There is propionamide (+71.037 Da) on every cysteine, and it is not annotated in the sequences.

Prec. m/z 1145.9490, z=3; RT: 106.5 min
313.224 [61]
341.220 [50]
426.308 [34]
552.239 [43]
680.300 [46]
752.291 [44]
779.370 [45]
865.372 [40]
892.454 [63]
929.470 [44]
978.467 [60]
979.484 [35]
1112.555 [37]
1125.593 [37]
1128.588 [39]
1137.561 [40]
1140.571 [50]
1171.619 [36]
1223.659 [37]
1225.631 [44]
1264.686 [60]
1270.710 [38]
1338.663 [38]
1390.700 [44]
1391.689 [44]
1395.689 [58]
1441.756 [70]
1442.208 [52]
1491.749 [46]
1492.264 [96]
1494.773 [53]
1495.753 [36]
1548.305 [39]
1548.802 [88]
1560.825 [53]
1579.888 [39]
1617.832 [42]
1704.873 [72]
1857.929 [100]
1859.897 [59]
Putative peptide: GLGILTTMTVLLHEVPHEVGDFAILVQSGCSK
Conf.: strong, 90%
PTMs: only the fixed ones
Elemental formula: C153H251N39O46S2
Calculated monoisotopic mass: 3434.7942 Da
Share of listed intensity explained: 49%
From protein: Zinc transporter SLC39A7 (SLC39A7, Q92504)
Protein positions: 346-377
Taxon: Homo sapiens
What each peak is:
313.22: a4
341.22: b4
552.24: y5
680.30: y6
779.37: y7
892.45: y8
929.47: y17 2+
1171.62: b22-H2O 2+
1223.66: y11
1338.66: y12
1390.70: y25 2+
1395.69: y13
1491.75: y27 2+
1492.26: y27 2+ isotope
1494.77: y14
1548.31: y28 2+
1548.80: y28 2+ isotope
1857.93: y17

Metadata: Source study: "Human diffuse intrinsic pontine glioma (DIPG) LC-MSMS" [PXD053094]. The sample originates from Homo sapiens. Experimental condition: material: anti-Flag immunoprecipitate from whole-cell lysate; extract: Flag affinity pull-down, SDS-PAGE gel bands. The proteins had been digested by trypsin. These are HCD spectra acquired on Q Exactive HF.